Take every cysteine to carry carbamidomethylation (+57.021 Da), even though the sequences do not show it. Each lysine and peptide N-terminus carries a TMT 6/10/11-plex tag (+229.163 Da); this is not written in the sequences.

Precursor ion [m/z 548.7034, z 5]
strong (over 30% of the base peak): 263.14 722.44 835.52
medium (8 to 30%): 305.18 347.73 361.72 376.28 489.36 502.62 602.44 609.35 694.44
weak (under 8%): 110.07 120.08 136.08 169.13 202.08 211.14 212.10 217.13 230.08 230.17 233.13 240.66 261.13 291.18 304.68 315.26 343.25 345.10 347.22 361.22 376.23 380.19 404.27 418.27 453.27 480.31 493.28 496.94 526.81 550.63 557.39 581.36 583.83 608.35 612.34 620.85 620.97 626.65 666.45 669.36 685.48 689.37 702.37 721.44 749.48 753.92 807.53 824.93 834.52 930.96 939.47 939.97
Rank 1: IITHPNFNGNT(-h2o)LDNDIM(ox)LIK
Estimated confidence: low, 60%
Other contenders: IITHPNFNGNTLD(-h2o)NDIM(ox)LIK [very low, 20%]
Source protein: Trypsin (P00761) | Position in protein: 78-97
Marked peaks (top candidate):
- y1 +K, 376.28
- y2 +I, 489.36
- y3 +L, 602.44
- y4 +M(ox), 749.48
- b1 +I, 343.25
- b3 +IT, 557.39
- b4 +H, 694.44
- b4(2+), 347.73
- b6(2+) +PN, 453.27
- b7(2+) +F, 526.81
- b8(2+) +N, 583.83
- b9(2+) +G, 612.34
- b10(2+) +N, 669.36
- b13(2+) +T(-h2o)LD, 824.93
- b15(2+) +ND, 939.47
- y4-64, 685.48
- b11-17(2+), 702.37
- b15-17(2+), 930.96
- a1, 315.26
- a4, 666.45
- internal-DND, 345.10
- Imm-H, 110.07
- Imm-F, 120.08
- cleaved tag, 230.17
- b15(2+) 13C, 939.97

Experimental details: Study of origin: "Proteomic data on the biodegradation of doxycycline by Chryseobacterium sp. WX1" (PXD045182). The sample analysed here came from Chryseobacterium sp. P567. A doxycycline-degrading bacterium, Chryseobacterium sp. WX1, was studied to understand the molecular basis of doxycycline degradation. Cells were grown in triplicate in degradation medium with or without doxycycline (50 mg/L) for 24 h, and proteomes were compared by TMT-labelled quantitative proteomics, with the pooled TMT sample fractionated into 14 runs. Experimental condition: strain: WX1; material: cells; time: 24 h; medium: doxycycline degradation medium. Protease: trypsin. Recorded with HCD fragmentation (instrument: Orbitrap Exploris 480).